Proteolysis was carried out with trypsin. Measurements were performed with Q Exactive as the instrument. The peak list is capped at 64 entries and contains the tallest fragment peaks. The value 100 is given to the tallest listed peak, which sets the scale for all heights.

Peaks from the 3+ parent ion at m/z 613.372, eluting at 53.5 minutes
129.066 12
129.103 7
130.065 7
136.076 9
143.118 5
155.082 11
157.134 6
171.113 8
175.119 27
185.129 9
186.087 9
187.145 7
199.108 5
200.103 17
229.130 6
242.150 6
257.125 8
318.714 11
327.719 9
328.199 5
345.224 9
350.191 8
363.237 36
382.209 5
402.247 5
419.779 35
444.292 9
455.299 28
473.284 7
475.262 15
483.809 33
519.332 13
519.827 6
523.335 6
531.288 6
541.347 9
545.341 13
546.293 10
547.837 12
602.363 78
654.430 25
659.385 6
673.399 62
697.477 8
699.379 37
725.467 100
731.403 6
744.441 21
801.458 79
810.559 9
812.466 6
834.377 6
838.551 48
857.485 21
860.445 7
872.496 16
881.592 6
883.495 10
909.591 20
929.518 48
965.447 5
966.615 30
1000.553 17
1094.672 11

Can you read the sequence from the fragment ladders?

In neutral form, the 3+ precursor at m/z 613.372 has a mass of 1837.094 Da.

Series: y; read from: C-terminus; start: water plus a proton (19.018):
y1 175.119: +156.101 = R
y3 345.224: +170.105 = possibly A + V, or G + L/I
y4 444.292: +99.068 = V
y5 545.341: +101.049 = T
y6 602.363: +57.022 = G
y7 673.399: +71.036 = A
y8 744.441: +71.042 = A
y9 801.458: +57.017 = G
y10 872.496: +71.038 = A
y11 929.518: +57.022 = G
y12 1000.553: +71.035 = A
The whole peptide (MH+) lies 837.55 above the last y ion, matching residues left unassigned

b series, read from the N-terminus, beginning at a proton (1.007):
b 541.347: +540.340 = residues left unassigned
b 654.430: +113.083 = L/I
b 725.467: +71.037 = A
b 838.551: +113.084 = L/I
b 909.591: +71.040 = A
b 966.615: +57.024 = G
b 1094.672: +128.057 = possibly Q, or A + G

The steps fix {540.340}LALAGAGAAGTV{170.105}R, where a mass stands for residues that they leave open. Each L may be isoleucine.

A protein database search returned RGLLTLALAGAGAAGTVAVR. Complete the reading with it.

- RGLLT: calculated 540.338, observed 540.340
- AV: calculated 170.106, observed 170.105
Whole peptide: calculated 1837.090 Da, measured 1837.094.

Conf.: 0.99
Fragment assignments: 129.07 = int. AG, 143.12 = int. GL-CO, 157.13 = int. LA-CO, 171.11 = int. GL, 175.12 = y_1, 185.13 = int. LA, 186.09 = int. GAG, 200.10 = int. AGA, 242.15 = int. LAG, 257.13 = int. AGAG, 318.71 = b_6-H2O²⁺, 327.72 = b_6²⁺, 328.20 = y_3-NH3, 345.22 = y_3, 363.24 = b_7²⁺, 419.78 = b_8²⁺, 444.29 = y_4, 455.30 = b_9²⁺, 483.81 = b_10²⁺, 519.33 = b_11²⁺, 523.34 = b_5-H2O, 541.35 = b_5, 545.34 = y_5, 547.84 = b_12²⁺, 602.36 = y_6, 654.43 = b_6, 673.40 = y_7, 697.48 = a_7, 725.47 = b_7, 744.44 = y_8, 801.46 = y_9, 810.56 = a_8, 838.55 = b_8, 872.50 = y_10, 881.59 = a_9, 909.59 = b_9, 929.52 = y_11, 966.62 = b_10, 1000.55 = y_12, 1094.67 = b_12